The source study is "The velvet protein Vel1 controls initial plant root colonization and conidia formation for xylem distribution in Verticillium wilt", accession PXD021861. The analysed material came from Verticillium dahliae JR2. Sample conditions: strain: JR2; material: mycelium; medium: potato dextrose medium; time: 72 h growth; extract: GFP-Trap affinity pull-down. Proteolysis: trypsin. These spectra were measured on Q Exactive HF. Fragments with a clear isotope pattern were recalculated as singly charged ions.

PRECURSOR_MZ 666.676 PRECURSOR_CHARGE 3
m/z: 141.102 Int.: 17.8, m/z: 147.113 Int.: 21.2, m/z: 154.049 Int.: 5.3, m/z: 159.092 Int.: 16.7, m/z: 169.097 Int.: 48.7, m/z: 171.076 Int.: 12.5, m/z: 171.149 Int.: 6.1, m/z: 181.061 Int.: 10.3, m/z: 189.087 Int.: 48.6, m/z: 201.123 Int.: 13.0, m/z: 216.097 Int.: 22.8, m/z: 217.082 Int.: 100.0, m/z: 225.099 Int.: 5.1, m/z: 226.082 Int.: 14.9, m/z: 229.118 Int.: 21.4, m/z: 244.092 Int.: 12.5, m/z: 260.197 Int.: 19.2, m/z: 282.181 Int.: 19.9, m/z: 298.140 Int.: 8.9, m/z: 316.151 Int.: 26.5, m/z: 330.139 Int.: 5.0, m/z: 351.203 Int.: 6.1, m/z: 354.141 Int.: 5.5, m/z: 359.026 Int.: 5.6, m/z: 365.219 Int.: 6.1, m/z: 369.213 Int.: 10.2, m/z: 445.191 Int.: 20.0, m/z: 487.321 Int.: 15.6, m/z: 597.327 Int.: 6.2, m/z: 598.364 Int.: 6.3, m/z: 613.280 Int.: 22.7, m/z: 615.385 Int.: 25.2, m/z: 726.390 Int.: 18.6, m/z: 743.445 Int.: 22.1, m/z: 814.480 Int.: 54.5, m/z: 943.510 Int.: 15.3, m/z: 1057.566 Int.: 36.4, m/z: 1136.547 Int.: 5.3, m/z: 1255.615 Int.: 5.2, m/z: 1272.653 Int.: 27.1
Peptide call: SEVEPAISQNEAQQNLLK, 0.99
PTMs: none; Chemical formula: C84H140N24O32; Theoretical neutral mass: 1997.0065 Da; Explained intensity: 86%; Cleavages seen: 13 of 17; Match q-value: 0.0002; Protein match: DUF2433 domain-containing protein (BJF96_g2724, A0AA44WQA3); Species: Verticillium dahliae; Precursor neutral mass: 1997.006 Da
Assigned peaks:
141.10: int PA-28
147.11: y1
169.10: int PA
189.09: a2
201.12: int IS
216.10: int SQ
217.08: b2
226.08: int NE-18
229.12: int EV
244.09: int NE
260.20: y2
282.18: int PAI
298.14: b3-18
316.15: b3
330.14: int SQN
369.21: int PAIS
445.19: b4
487.32: y4
598.36: y5-17
613.28: b6
615.39: y5
743.45: y6
814.48: y7
943.51: y8
1057.57: y9
1255.62: y11-17
1272.65: y11